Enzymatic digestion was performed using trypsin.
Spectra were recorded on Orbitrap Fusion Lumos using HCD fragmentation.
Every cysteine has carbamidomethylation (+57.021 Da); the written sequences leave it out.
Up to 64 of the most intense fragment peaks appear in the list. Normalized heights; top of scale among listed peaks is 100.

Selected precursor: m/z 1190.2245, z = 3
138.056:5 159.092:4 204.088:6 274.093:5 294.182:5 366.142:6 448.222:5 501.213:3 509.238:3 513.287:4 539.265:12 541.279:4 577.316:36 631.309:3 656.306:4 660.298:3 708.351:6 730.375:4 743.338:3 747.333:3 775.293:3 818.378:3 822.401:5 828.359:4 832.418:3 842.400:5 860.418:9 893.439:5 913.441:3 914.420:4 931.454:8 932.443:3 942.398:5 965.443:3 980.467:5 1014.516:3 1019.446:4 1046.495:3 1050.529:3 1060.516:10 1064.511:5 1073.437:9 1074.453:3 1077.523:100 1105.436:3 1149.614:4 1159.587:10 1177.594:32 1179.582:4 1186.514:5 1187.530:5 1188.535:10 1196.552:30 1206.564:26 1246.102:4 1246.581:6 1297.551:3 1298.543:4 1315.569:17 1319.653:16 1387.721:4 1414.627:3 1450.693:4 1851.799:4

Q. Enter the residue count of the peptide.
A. It contains 32 residues.

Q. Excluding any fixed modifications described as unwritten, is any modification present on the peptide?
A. None.

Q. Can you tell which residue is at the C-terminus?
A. Residue: lysine (K).

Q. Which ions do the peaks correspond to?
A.
| m/z | ion |
|---|---|
| 294.182 | y2 |
| 577.316 | y4 |
| 708.351 | y5 |
| 822.401 | y6 |
| 893.439 | y7 |
| 980.467 | y8 |
| 1077.523 | y9 |
| 539.265 | y9^2 |
| 1206.564 | y10 |
| 1319.653 | y11 |
| 1450.693 | y12 |
| 1851.799 | y16 |
| 1019.446 | y17^2 |
| 1196.552 | y21^2 |
| 448.222 | b4 |
| 660.298 | b6 |
| 860.418 | b8 |
| 931.454 | b9 |
| 1177.594 | b11 |
| 1387.721 | b13 |
| 1187.530 | y21-H2O^2 |
| 743.338 | b7-H2O |
| 842.400 | b8-H2O |
| 913.441 | b9-H2O |
| 914.420 | b9-NH3 |
| 1060.516 | b10-H2O |
| 1159.587 | b11-H2O |
| 832.418 | a8 |
| 501.213 | int. PSANM |
| 541.279 | int. PISGW |
| 631.309 | int. PDTVAF |
| 159.092 | imm(W) |

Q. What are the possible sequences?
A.
  IGYNPDTVAFVPISGWNGDDMLEPSANMPWFK: confident

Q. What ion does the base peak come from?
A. m/z 1077.523, ion y9, the last 9 residues (PSANMPWFK), charge 1+.